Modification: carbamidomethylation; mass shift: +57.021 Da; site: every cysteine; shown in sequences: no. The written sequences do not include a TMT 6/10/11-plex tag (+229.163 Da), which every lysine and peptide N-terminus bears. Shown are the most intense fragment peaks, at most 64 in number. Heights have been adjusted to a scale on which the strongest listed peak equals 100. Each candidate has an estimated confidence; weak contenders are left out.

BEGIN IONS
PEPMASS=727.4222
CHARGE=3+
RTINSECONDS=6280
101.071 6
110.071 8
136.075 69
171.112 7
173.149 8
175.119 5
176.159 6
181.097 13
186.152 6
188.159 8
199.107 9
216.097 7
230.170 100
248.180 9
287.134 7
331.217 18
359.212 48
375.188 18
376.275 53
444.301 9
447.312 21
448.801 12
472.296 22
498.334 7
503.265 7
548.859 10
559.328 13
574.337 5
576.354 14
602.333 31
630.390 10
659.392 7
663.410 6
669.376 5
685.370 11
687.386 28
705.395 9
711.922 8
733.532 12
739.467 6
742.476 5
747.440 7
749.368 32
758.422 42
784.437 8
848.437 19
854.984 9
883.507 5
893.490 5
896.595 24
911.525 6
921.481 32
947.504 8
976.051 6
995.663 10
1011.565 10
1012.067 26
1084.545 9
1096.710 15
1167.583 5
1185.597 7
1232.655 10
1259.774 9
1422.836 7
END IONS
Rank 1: EISQAYYTVYKK
Confidence: 0.99
Precursor mass error: -2.3 ppm
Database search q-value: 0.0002
From protein: Annexin A3 (Anxa3, O35639)
Protein positions: 127-138
Organism: Mus musculus
Explained peaks: 230.170 (whole tag); 136.075 (Imm-Y); 376.275 (y1+); 359.212 (b1+); 758.422 (b5+); 921.481 (b6+); 687.386 (b4+); 896.595 (y3+); 472.296 (b2+); 331.217 (a1+); 1096.710 (y5+); 559.328 (b3+); 448.801 (y3++); 733.532 (y2+); 630.390 (y6++); 548.859 (y5++); 995.663 (y4+); 854.984 (y10++); 1259.774 (y6+); 444.301 (a2+); 1084.545 (b7+); 711.922 (y7++); 659.392 (a4+); 498.334 (y4++); 216.097 (int(SQ)); 287.134 (int(SQA)); 1422.836 (y7+); 1185.597 (b8+); 747.440 (y8++); 101.071 (Imm-Q); 911.525 (y11++); 669.376 (b4-H2O+); 1167.583 (b8-H2O+); 893.490 (a6+)
Likely interfering peptide: GESVM[+15.9949]VVPTLSEEEAK/3 at m/z 727.06, with 447.312 (y2+); 503.265 (b3+); 576.354 (y3+); 602.333 (b4+); 705.395 (y4+); 749.368 (b5+); 848.437 (b6+); 947.504 (b7+); 1232.655 (y9+)

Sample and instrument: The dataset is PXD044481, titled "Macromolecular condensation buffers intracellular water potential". The sample was obtained from Mus musculus. Conditions of this sample: material: primary lung fibroblasts; tmt channels: control, hypoosmotic, hyperosmotic, low temperature, high temperature (duplicates) mixed in one run. Enzyme: trypsin. Data were collected with HCD fragmentation on Q Exactive.